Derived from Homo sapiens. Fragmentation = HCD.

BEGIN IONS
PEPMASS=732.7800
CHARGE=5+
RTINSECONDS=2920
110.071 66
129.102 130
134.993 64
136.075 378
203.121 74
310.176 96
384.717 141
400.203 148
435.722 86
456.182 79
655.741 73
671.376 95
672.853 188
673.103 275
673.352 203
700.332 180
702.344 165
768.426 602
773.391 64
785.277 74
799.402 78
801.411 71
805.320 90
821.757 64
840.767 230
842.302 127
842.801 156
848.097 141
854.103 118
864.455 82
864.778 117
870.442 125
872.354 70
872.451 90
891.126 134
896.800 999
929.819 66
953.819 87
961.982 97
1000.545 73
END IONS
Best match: MVSDVLGVAVPAGPLTTKPDYAGHQLQQIMEHKK with an M+1 precursor
Probability correct: 0.30
Lower-ranked matches: MVSDVLGVAVPAGPLTTKPDYAGHQ[Deamidated]LQQIMEHKK [0.10]; MVSDVLGVAVPAGPLTTKPDYAGHQLQ[Deamidated]QIMEHKK [0.10]; MVSDVLGVAVPAGPLTTKPDYAGHQLQQ[Deamidated]IMEHKK [0.10]
Observed mass: 3658.864 Da (M+1 peak)
Annotated peaks (best match):
y16++ 961.982
y21+++ 821.757
y22+++ 840.767
y23+++ 864.455
y24+++ 896.800
y25+++ 929.819
b7 702.344
b8 801.411
b9 872.451
y1-H2O 129.102
a2 203.121
imm. H 110.071
imm. Y 136.075